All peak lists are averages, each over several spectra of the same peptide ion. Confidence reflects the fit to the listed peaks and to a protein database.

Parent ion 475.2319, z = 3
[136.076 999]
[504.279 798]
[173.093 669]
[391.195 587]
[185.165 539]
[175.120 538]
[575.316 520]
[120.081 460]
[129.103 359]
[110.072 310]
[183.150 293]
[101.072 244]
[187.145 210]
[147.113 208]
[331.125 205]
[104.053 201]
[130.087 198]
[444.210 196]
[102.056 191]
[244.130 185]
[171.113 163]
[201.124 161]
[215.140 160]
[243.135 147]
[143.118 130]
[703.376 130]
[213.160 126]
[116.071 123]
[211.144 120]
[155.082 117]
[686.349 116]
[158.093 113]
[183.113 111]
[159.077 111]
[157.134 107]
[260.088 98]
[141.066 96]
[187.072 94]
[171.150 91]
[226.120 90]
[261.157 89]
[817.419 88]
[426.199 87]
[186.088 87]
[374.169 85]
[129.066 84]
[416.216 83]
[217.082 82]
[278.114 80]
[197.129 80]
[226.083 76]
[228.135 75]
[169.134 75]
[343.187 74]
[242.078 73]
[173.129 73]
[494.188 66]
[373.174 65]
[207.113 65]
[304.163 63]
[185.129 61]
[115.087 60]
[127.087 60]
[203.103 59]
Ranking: {"IGSDAYNQALSER": 0.99}
Bond coverage: 10 of 12
Peak assignments: y1 = 175.120, y2 = 304.163, y3 = 391.195, y4 = 504.279, y5 = 575.316, y6 = 703.376, y7 = 817.419, b2 = 171.113, b4 = 373.174, b5 = 444.210, y1-NH3 = 158.093, y3-NH3 = 374.169, y4-NH3^2 = 244.130, y6-NH3 = 686.349, y6-H2O^2 = 343.187, b5-H2O = 426.199, a2 = 143.118, a5 = 416.216, internal AL-CO = 157.134, internal DA-CO = 159.077, internal LS-CO = 173.129, internal LS-H2O = 183.113, internal AL = 185.129, internal DA = 187.072, internal LS = 201.124, internal SE = 217.082, internal GSD-H2O = 242.078, internal GSD = 260.088, internal YN = 278.114, internal GSDA = 331.125, Q immonium = 101.072, E immonium = 102.056, Y immonium = 136.076

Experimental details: Source species: Escherichia coli. Frag. method: HCD.